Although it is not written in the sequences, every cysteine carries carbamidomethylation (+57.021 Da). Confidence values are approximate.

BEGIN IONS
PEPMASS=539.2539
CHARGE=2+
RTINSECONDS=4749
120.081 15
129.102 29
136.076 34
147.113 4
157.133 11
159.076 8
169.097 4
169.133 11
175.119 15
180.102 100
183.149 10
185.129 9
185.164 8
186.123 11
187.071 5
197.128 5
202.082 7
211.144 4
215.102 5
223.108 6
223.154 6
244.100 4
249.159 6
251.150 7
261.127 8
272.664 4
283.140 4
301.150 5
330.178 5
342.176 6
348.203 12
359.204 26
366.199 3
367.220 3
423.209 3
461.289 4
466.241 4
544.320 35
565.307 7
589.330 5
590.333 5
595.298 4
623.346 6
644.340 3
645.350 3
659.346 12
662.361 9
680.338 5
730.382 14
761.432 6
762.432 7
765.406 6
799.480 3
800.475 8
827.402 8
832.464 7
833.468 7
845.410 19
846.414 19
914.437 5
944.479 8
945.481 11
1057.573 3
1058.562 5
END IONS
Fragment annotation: y1 175.119, y4 466.241, y5 565.307, y6 680.338, y7 827.402, y8 914.437, a2 223.108, F immonium 120.081, Y immonium 136.076
Likeliest peptide: YSFDVSGFR (99%)
Elemental formula: C50H68N12O15 | Calculated monoisotopic mass: 1076.4927 Da | Bond coverage: 6 of 8 | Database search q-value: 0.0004 | Species: Cupriavidus metallidurans | Measured neutral mass: 1076.493 Da | Residues the ladder does not order: S6-F8

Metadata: Biological source: Cupriavidus metallidurans CH34. Recorded for this sample: medium: Tris-buffered mineral salt medium with sodium gluconate. For digestion, trypsin was used. The fragmentation method was HCD, and the measurements were made on Orbitrap Exploris 480.